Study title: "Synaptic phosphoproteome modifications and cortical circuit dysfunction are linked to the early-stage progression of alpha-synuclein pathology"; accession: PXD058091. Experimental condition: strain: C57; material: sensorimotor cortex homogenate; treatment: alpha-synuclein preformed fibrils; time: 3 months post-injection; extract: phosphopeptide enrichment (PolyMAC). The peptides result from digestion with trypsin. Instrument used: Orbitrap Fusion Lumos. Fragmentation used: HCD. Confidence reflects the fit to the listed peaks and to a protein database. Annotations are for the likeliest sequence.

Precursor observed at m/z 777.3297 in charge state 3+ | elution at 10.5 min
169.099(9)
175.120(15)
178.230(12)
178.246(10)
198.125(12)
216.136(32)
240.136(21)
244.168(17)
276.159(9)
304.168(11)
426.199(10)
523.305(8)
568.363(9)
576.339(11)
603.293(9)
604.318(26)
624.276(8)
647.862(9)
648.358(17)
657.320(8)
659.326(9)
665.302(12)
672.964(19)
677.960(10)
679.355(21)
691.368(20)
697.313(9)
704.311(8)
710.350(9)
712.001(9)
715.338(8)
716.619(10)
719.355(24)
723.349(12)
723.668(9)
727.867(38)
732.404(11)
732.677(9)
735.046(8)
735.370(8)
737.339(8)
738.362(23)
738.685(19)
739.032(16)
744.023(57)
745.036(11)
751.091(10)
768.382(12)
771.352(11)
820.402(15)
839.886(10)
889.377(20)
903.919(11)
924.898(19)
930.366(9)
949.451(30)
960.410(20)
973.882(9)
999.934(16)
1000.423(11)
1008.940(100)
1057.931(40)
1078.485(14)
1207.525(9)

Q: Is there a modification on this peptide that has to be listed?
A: Yes, phosphorylation on S8.

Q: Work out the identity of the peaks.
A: 276.159 -> y2 +EK; 576.339 -> y5 +TAK; 691.368 -> y6 +D; 820.402 -> y7 +E; 949.451 -> y8 +E; 1078.485 -> y9 +E; 1207.525 -> y10 +E; 697.313 -> y12++ +GE; 973.882 -> y17++; 1057.931 -> y19++ +PA; 216.136 -> b2 +SK; 889.377 -> y16-H3PO4++; 924.898 -> y17-H3PO4++; 960.410 -> y18-H3PO4++; 1008.940 -> y19-H3PO4++; 198.125 -> b2-H2O; 710.350 -> b8-H3PO4; 240.136 -> internal PAA; 426.199 -> internal PAAAD

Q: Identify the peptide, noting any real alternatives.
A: {"SKPAAADS[Phospho]EGEEEEEDTAKEK": "99%"}

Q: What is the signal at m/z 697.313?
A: m/z 697.313 is labelled y12++, which refers to the last 12 residues (GEEEEEDTAKEK), charge 2+.

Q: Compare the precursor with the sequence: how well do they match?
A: The calculated m/z is 777.3234, so the error is +8.2 ppm.

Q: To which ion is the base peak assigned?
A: m/z 1008.940: y19-H3PO4++, the last 19 residues (PAAADSEGEEEEEDTAKEK), charge 2+ after loss of phosphoric acid.